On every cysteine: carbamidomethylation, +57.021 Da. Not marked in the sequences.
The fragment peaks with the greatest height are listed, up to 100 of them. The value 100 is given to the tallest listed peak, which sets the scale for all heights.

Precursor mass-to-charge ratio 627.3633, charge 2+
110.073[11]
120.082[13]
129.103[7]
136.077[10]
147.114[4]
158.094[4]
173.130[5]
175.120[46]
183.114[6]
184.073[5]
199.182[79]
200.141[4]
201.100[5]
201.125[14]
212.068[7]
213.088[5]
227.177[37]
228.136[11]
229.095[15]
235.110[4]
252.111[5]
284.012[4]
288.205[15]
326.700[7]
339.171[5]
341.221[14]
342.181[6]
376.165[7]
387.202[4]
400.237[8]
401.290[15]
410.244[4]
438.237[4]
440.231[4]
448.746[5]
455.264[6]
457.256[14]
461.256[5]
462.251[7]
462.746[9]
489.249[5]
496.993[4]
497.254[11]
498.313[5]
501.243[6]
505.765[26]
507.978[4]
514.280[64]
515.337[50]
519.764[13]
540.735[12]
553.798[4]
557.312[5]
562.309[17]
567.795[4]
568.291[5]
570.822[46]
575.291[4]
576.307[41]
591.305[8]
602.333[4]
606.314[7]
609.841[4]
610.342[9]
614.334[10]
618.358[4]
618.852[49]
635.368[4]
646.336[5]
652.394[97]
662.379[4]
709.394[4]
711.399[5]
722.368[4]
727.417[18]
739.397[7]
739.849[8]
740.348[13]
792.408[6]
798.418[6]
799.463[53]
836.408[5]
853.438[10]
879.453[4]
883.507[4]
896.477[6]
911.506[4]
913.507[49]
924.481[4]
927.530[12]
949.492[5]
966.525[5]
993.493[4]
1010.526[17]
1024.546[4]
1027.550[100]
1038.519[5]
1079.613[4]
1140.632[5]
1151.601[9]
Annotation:
175.12 → y(1)+ +R
288.21 → y(2)+ +L
401.29 → y(3)+ +L
515.34 → y(4)+ +N
652.39 → y(5)+ +H
326.70 → y(5)++
799.46 → y(6)+ +F
400.24 → y(6)++
913.51 → y(7)+ +N
457.26 → y(7)++
1027.55 → y(8)+ +N
514.28 → y(8)++
1140.63 → y(9)+ +L
570.82 → y(9)++
227.18 → b(2)+ +LL
341.22 → b(3)+ +N
455.26 → b(4)+ +N
602.33 → b(5)+ +F
739.40 → b(6)+ +H
853.44 → b(7)+ +N
966.53 → b(8)+ +L
1079.61 → b(9)+ +L
158.09 → y(1)-NH3+
635.37 → y(5)-NH3+
896.48 → y(7)-NH3+
448.75 → y(7)-NH3++
1010.53 → y(8)-NH3+
505.77 → y(8)-NH3++
562.31 → y(9)-NH3++
438.24 → b(4)-NH3+
722.37 → b(6)-NH3+
836.41 → b(7)-NH3+
949.49 → b(8)-NH3+
199.18 → a(2)+
711.40 → a(6)+
618.36 → precursor-H2O++
618.85 → precursor-NH3++
200.14 → int. LN-CO
201.10 → int. NN-CO
228.14 → int. LN
229.10 → int. NN
252.11 → int. HN
342.18 → int. LNN
376.17 → int. NNF
489.25 → int. LNNF
110.07 → imm. H
120.08 → imm. F
Proposed sequence: LLNNFHNLLR - 0.99
PTMs: none; Formula: C57H92N18O14; Calculated monoisotopic mass: 1252.7040 Da; Matched intensity: 72%; Organism: Homo sapiens; Observed mass: 1252.712 Da; Stretches of unproven order: none

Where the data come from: The biological source of the sample is Homo sapiens. The data were collected using HCD fragmentation.